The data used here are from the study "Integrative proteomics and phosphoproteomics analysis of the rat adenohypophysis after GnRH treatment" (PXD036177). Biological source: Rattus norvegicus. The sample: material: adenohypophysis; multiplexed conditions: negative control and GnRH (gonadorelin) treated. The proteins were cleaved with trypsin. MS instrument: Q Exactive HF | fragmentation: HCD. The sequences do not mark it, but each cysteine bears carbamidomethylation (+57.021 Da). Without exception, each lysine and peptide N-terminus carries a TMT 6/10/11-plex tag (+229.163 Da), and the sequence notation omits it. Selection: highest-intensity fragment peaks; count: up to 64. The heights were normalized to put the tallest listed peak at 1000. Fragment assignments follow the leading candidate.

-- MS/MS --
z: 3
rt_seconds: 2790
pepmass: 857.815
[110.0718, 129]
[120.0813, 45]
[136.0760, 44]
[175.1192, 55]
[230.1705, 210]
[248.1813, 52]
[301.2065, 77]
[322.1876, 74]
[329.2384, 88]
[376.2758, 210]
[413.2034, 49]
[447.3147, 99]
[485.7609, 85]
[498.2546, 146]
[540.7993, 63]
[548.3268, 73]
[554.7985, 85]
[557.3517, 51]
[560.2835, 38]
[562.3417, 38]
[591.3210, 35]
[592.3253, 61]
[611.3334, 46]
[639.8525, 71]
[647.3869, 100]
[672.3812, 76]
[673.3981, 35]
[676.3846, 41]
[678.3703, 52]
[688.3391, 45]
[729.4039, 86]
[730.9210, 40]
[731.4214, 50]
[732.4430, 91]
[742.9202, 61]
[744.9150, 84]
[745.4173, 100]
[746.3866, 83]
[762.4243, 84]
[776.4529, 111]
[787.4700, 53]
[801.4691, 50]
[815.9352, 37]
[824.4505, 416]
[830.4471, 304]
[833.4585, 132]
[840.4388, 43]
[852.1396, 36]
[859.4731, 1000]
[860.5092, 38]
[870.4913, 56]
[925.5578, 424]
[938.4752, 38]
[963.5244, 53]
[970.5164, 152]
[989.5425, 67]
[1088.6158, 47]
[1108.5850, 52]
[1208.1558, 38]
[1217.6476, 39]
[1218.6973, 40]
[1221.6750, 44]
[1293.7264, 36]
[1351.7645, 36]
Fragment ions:
m/z 376.2758: y1 +K
m/z 548.3268: y3 +GD
m/z 647.3869: y4 +V
m/z 762.4243: y5 +D
m/z 833.4585: y6 +A
m/z 970.5164: y7 +H
m/z 485.7609: y7++
m/z 1293.7264: y10 +PLI
m/z 301.2065: b1 +A
m/z 688.3391: b4 +EEE
m/z 413.2034: b5++ +H
m/z 938.4752: b6 +L
m/z 498.2546: b7++ +G
m/z 1108.5850: b8 +I
m/z 554.7985: b8++
m/z 1221.6750: b9 +L
m/z 611.3334: b9++
m/z 639.8525: b10++ +G
m/z 744.9150: b12++ +PL
m/z 801.4691: b13++ +I
m/z 852.1396: precursor-NH3+++
m/z 322.1876: int. IHA
m/z 110.0718: imm H
m/z 230.1705: whole tag
m/z 745.4173: b12++ iso1
Candidate: AEEEHLGILGPLIHADVGDK, near certain, 99%
Mods: only the fixed ones
Molecular formula: C109[13C]8H189N27[15N]2O35
Cleavages seen: 15 of 19
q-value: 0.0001
Taxon: Rattus norvegicus
Neutral mass: 2570.423 Da